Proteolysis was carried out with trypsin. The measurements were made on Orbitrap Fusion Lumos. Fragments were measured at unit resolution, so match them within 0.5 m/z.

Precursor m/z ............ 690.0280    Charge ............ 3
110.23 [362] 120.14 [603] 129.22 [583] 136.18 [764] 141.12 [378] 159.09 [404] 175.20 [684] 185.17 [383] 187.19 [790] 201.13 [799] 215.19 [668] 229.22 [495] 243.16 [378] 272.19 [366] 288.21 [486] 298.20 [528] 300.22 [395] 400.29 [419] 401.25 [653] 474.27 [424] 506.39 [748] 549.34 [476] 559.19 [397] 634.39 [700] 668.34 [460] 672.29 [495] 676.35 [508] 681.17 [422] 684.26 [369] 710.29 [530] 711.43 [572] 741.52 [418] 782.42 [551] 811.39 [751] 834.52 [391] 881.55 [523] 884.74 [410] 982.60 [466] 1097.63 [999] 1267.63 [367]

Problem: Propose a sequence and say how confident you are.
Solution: ADITGETLGISEVNGHSLVR (secure)

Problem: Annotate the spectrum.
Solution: 1097.63 y10; 187.19 b2; 634.39 y12²⁺; 175.20 y1; 401.25 b4; 782.42 y7; 881.55 y8; 549.34 y10²⁺; 668.34 y6; 474.27 y4; 741.52 y14²⁺; 159.09 a2; 300.22 b3; 834.52 y16²⁺; 684.26 precursor-H2O³⁺; 1267.63 y12; 272.19 a3; 110.23 H immonium

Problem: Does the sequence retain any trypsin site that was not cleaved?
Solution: No, none.

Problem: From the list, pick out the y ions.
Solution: y1, y4, y6, y7, y8, y10, y12, y14 and y16.

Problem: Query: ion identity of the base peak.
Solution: The ion y10 gives the peak at m/z 1097.63; it corresponds to the last 10 residues (SEVNGHSLVR), charge 1+.

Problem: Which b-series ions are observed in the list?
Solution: b2, b3 and b4.